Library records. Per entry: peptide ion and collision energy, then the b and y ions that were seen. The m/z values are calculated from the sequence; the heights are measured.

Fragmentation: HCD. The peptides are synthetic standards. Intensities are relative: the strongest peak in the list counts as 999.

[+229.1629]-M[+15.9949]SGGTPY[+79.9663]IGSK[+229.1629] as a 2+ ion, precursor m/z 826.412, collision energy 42
376.276 | 769 <y1>
377.206 | 220 <b1>
463.308 | 420 <y2>
464.238 | 60 <b2>
487.251 | 60 <y6^2>
520.329 | 999 <y3>
521.259 | 20 <b3>
578.281 | 60 <b4>
633.413 | 400 <y4>
679.328 | 100 <b5>
876.443 | 110 <y5>
973.496 | 450 <y6>
1074.543 | 30 <y7>
1131.565 | 40 <y8>
1188.586 | 70 <y9>
1275.618 | 40 <y10>

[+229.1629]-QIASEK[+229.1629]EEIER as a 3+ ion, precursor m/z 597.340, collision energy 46
175.119 | 999 <y1>
304.162 | 110 <y2>
358.229 | 859 <b1>
417.246 | 240 <y3>
471.313 | 380 <b2>
516.798 | 50 <y6^2>
542.350 | 260 <b3>
546.288 | 220 <y4>
558.345 | 140 <b6^2>
581.319 | 10 <y7^2>
622.866 | 190 <b7^2>
624.835 | 30 <y8^2>
629.382 | 140 <b4>
660.354 | 70 <y9^2>
675.331 | 80 <y5>
687.387 | 190 <b8^2>
716.896 | 60 <y10^2>
758.425 | 180 <b5>
808.451 | 50 <b10^2>
1032.589 | 40 <y6>
1248.663 | 40 <y8>
1319.700 | 60 <y9>
1432.785 | 40 <y10>

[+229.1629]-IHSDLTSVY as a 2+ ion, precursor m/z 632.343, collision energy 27
182.081 | 368 <y1>
281.150 | 263 <y2>
341.690 | 868 <b4^2>
398.232 | 999 <b5^2>
448.756 | 631 <b6^2>
480.313 | 210 <b2>
492.272 | 868 <b7^2>
541.806 | 210 <b8^2>
567.345 | 158 <b3>
682.372 | 526 <b4>
795.456 | 526 <b5>
896.504 | 342 <b6>
983.536 | 368 <b7>
1082.604 | 131 <b8>

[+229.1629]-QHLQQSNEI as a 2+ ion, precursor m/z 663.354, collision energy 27
358.229 | 60 <b1>
368.719 | 90 <b4^2>
432.748 | 160 <b5^2>
476.264 | 140 <b6^2>
495.288 | 70 <b2>
533.286 | 300 <b7^2>
590.278 | 80 <y5>
597.807 | 999 <b8^2>
608.372 | 160 <b3>
736.430 | 210 <b4>
864.489 | 110 <b5>
951.521 | 60 <b6>

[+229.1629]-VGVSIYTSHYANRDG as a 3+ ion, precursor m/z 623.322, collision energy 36
191.066 | 30 <y2>
329.239 | 70 <b1>
347.167 | 50 <y3>
386.260 | 110 <b2>
416.688 | 350 <y7^2>
460.204 | 130 <y8^2>
461.210 | 120 <y4>
485.328 | 270 <b3>
510.728 | 60 <y9^2>
532.247 | 539 <y5>
572.361 | 989 <b4>
685.445 | 779 <b5>
695.311 | 999 <y6>
832.370 | 350 <y7>
848.508 | 300 <b6>
919.402 | 330 <y8>
949.556 | 110 <b7>
1020.449 | 270 <y9>
1036.588 | 150 <b8>
1183.513 | 110 <y10>

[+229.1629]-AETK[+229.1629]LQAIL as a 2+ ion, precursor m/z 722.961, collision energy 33
245.186 | 20 <y2>
301.207 | 50 <b1>
430.250 | 70 <b2>
444.282 | 10 <y4>
444.781 | 70 <b4^2>
501.323 | 120 <b5^2>
531.298 | 20 <b3>
565.353 | 500 <b6^2>
600.871 | 959 <b7^2>
657.413 | 999 <b8^2>
888.555 | 10 <b4>
914.624 | 10 <y6>
1001.640 | 10 <b5>
1015.671 | 30 <y7>
1129.698 | 10 <b6>
1144.714 | 20 <y8>

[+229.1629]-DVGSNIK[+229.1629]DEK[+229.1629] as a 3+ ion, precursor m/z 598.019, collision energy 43
345.197 | 999 <b1>
376.276 | 440 <y1>
444.266 | 210 <b2>
489.305 | 90 <y4^2>
501.287 | 150 <b3>
505.318 | 659 <y2>
545.847 | 60 <y5^2>
586.856 | 60 <b7^2>
588.319 | 130 <b4>
602.869 | 50 <y6^2>
620.345 | 300 <y3>
644.369 | 320 <b8^2>
646.385 | 40 <y7^2>
674.895 | 180 <y8^2>
702.362 | 370 <b5>
708.890 | 50 <b9^2>
724.430 | 220 <y9^2>
815.446 | 150 <b6>
977.603 | 40 <y4>

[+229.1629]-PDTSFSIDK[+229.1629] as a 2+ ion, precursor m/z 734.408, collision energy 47
327.223 | 20 <b1>
376.276 | 969 <y1>
442.250 | 999 <b2>
491.303 | 190 <y2>
543.298 | 210 <b3>
604.387 | 70 <y3>
630.330 | 220 <b4>
691.419 | 80 <y4>
777.398 | 80 <b5>
838.487 | 30 <y5>
864.430 | 80 <b6>
1026.567 | 10 <y7>
1092.541 | 20 <b8>